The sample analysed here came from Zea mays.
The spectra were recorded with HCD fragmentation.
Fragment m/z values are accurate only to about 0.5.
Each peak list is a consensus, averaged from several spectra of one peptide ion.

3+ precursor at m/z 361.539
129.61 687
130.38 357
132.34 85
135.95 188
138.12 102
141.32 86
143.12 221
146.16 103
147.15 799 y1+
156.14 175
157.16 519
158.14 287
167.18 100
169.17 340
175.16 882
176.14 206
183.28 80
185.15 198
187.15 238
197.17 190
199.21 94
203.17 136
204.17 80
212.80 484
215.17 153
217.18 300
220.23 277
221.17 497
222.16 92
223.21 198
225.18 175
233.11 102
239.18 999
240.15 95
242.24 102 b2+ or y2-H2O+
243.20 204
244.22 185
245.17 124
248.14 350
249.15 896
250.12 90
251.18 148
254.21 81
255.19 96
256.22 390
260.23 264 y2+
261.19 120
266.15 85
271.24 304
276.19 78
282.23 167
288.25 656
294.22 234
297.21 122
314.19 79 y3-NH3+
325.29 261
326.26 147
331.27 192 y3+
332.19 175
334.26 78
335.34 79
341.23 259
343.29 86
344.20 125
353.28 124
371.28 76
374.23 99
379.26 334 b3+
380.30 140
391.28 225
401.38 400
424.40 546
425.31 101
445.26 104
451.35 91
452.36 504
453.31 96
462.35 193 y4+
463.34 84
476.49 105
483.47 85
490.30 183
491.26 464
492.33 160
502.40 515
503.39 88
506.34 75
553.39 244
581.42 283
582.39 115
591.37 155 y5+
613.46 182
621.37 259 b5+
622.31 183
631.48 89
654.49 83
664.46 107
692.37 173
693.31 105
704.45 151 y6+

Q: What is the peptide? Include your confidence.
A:
1. LQHIEMALK (0.99)

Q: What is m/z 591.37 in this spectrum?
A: At m/z 591.37: y5+, corresponding to the last 5 residues (EMALK), charge 1+.

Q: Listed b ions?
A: b3 and b5.

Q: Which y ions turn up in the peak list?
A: y1, y2, y3, y4, y5 and y6.